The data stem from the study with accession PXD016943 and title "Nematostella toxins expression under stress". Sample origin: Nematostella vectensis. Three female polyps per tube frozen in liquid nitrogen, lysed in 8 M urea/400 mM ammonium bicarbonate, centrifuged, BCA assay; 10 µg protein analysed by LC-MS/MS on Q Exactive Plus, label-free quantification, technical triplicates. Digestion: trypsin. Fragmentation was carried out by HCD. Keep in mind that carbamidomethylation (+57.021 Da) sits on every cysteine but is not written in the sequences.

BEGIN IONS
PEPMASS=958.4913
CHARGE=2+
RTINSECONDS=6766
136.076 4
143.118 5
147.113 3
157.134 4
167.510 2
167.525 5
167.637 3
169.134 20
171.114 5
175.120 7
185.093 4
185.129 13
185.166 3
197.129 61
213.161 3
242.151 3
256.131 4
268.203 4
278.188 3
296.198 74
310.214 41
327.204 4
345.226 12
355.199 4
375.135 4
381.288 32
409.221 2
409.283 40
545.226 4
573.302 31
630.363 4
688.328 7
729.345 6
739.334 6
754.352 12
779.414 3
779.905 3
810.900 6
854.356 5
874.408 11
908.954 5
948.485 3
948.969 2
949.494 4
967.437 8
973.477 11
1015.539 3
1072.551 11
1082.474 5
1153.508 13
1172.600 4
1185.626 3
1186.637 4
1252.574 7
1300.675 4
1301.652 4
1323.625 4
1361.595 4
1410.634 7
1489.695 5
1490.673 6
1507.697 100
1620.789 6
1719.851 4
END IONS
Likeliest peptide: VPVIPSAVADLDESNFDK, probability 0.99
Mods: none | Chemical formula: C85H134N20O30 | Matched intensity: 74% | Cleavages seen: 13 of 17 | Order not fixed by the main ion series: E13-D17
Peak assignments:
| m/z | ion |
|---|---|
| 147.113 | y1+ |
| 739.334 | y6+ |
| 854.356 | y7+ |
| 967.437 | y8+ |
| 1082.474 | y9+ |
| 1153.508 | y10+ |
| 1252.574 | y11+ |
| 1323.625 | y12+ |
| 1410.634 | y13+ |
| 1507.697 | y14+ |
| 754.352 | y14++ |
| 1620.789 | y15+ |
| 810.900 | y15++ |
| 1719.851 | y16+ |
| 908.954 | y17++ |
| 197.129 | b2+ |
| 296.198 | b3+ |
| 409.283 | b4+ |
| 1489.695 | y14-H2O+ |
| 1490.673 | y14-NH3+ |
| 278.188 | b3-H2O+ |
| 169.134 | a2+ |
| 268.203 | a3+ |
| 381.288 | a4+ |
| 949.494 | prec-H2O++ |
| 143.118 | internal-AV-CO |
| 171.114 | internal-AV |
| 185.093 | internal-PS |
| 185.166 | internal-VI-CO |
| 213.161 | internal-VI |
| 242.151 | internal-AVA |
| 256.131 | internal-PSA |
| 310.214 | internal-PVI |
| 355.199 | internal-PSAV |
Probable second peptide in the scan: IAVGSDADIVVWDPEATR, 2+, precursor 957.49. Ions: y1+ 175.120, b2+ 185.129, y5+ 573.302, y6+ 688.328, b8+ 729.345, y7+ 874.408, y8+ 973.477, y9+ 1072.551, y10+ 1185.626